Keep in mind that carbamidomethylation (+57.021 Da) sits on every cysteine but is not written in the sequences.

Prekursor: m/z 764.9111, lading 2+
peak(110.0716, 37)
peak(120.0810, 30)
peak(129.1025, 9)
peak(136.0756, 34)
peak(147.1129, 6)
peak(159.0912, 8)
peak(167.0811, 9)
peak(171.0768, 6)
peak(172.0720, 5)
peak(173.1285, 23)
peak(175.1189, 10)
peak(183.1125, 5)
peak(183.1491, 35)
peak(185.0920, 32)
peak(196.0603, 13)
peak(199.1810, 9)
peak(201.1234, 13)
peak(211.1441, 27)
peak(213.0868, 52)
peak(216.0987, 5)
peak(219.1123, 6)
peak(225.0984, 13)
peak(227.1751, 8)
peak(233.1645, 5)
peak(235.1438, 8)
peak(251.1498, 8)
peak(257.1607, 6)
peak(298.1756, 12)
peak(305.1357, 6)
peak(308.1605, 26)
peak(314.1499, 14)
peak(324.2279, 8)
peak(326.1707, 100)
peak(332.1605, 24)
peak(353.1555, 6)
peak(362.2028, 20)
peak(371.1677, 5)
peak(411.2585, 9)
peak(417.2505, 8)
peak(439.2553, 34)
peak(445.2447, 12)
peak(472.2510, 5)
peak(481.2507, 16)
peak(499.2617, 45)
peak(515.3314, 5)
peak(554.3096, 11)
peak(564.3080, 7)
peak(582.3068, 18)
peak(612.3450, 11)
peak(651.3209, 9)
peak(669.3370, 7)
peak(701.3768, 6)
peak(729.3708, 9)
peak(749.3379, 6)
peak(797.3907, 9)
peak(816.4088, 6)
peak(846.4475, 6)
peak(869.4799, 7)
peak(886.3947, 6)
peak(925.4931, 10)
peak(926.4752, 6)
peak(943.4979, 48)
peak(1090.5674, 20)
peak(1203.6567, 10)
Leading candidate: DPILFPSFIHSQK [99%]
Modifications: none; Mass error: -0.6 ppm; Bond coverage: 9 of 12; From protein: Catalase (CAT, P04040); Location: 157-169; Organism: Homo sapiens; Measured neutral mass: 1527.808 Da; Residues the ladder does not order: D1-P2, S7-F8, S11-Q12
Fragment matches: 110.0716 imm(H); 120.0810 imm(F); 129.1025 y1-H2O; 147.1129 y1; 183.1491 int. PI-CO; 185.0920 a2; 199.1810 int. IL-CO; 211.1441 int. PI; 213.0868 b2; 216.0987 int. SQ; 225.0984 int. HS; 227.1751 int. IL; 251.1498 int. IH; 257.1607 y2-H2O; 298.1756 a3; 308.1605 b3-H2O; 314.1499 int. FPS-H2O; 324.2279 int. PIL; 326.1707 b3; 332.1605 int. FPS; 353.1555 int. HSQ; 362.2028 y3; 411.2585 a4; 439.2553 b4; 445.2447 int. LFPS; 472.2510 y8++; 481.2507 y4-H2O; 499.2617 y4; 582.3068 int. PSFIH; 612.3450 y5; 669.3370 int. PSFIHS; 846.4475 y7; 925.4931 y8-H2O; 926.4752 y8-NH3; 943.4979 y8; 1090.5674 y9; 1203.6567 y10

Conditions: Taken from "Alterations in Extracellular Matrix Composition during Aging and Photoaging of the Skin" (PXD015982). Source organism: Homo sapiens. Conditions of this sample: material: skin, inner arm (sun-protected); extract: cellular fraction (NaCl/CHAPS). Digestion of the proteins employed trypsin. The experiment used LTQ Orbitrap Velos as its mass spectrometer.